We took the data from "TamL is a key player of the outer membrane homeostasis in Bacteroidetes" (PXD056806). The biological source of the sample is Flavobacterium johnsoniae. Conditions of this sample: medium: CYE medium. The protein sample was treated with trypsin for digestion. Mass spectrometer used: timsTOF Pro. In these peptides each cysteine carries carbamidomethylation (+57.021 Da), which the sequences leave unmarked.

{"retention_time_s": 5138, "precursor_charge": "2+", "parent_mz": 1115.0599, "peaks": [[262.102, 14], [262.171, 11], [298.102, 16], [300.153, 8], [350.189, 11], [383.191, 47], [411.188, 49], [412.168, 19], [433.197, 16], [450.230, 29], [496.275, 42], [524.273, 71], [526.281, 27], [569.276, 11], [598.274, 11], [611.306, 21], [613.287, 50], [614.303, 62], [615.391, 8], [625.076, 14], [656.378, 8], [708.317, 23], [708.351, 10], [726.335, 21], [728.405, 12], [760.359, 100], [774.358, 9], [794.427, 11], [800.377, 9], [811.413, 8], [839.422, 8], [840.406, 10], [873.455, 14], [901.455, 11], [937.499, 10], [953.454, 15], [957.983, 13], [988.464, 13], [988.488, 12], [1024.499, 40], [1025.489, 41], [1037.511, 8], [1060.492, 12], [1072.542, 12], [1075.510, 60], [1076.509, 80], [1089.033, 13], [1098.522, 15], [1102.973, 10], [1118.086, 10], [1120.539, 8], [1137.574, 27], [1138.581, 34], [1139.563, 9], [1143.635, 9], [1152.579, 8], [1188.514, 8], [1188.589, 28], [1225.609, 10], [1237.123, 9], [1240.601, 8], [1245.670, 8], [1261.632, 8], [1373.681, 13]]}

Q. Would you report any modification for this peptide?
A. No.

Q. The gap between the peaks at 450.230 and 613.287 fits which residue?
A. Difference 163.057, in line with tyrosine (Y) (residue mass 163.063).

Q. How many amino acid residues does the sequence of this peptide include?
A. 20 residues long.

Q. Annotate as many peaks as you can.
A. 450.230 y4+ | 613.287 y5+ +Y | 760.359 y6+ +F | 873.455 y7+ +I | 988.464 y8+ +D | 1075.510 y9+ +S | 1188.589 y10+ +L | 1373.681 y12+ +NA | 901.455 y16++ | 957.983 y17++ +L | 433.197 y4-NH3+ | 298.102 b3-NH3+ | 411.188 b4-NH3+ | 524.273 b5-NH3+ | 611.306 b6-NH3+ | 726.335 b7-NH3+ | 839.422 b8-NH3+ | 953.454 b9-NH3+ | 1024.499 b10-NH3+ | 1137.574 b11-NH3+ | 300.153 int(ADL) | 1076.509 y9+ isotope | 1138.581 b11-NH3+ isotope

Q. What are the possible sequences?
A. QADLISDINALSDIFYTSSR
How sure: very strong

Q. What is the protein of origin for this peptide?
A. Aspartate kinase (SAMN05444388_101735, A0A1M5H7T5), residues 103 to 122; number of other genes with the same peptide: 1.

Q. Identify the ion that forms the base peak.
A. At m/z 760.359 the ion is y6+, which denotes the last 6 residues (FYTSSR), charge 1+.